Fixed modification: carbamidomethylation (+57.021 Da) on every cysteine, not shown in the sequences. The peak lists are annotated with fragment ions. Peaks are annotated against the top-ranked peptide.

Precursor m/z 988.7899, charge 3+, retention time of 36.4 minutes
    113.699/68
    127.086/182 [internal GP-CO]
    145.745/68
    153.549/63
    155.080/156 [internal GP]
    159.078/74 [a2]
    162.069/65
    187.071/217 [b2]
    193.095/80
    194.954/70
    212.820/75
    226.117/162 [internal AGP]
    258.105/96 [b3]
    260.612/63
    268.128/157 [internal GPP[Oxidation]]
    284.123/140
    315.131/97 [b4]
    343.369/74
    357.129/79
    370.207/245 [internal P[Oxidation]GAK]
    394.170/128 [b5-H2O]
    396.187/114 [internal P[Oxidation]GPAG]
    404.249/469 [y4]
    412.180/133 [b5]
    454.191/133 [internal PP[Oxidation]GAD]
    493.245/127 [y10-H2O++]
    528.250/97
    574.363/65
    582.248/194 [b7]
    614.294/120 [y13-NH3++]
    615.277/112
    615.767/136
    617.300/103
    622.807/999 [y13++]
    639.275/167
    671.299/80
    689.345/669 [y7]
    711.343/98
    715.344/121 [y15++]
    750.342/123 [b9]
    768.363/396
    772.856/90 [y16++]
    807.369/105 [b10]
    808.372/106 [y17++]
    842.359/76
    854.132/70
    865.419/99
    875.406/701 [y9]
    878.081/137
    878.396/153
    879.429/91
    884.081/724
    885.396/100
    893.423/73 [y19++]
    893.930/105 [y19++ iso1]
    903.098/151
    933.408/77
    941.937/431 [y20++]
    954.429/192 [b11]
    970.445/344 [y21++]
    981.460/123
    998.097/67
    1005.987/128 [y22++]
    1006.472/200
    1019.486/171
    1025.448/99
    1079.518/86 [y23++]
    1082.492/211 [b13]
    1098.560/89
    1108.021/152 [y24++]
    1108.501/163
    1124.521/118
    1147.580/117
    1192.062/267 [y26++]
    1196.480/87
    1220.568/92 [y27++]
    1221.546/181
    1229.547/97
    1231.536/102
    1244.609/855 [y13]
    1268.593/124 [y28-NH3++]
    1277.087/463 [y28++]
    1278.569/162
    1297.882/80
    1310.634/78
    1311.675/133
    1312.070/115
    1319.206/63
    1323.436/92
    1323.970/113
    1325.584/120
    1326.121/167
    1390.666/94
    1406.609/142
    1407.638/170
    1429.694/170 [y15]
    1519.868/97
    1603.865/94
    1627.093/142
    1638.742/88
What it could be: {"GEAGPP[Oxidation]GPAGFAGPP[Oxidation]GADGQP[Oxidation]GAKGEP[Oxidation]GDTGVK": "moderate, 75%", "something unlisted": "very low, 25%"}
Neutral mass: 2963.348 Da

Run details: Digestion of the proteins employed trypsin. Instrument of acquisition: LTQ Orbitrap Velos.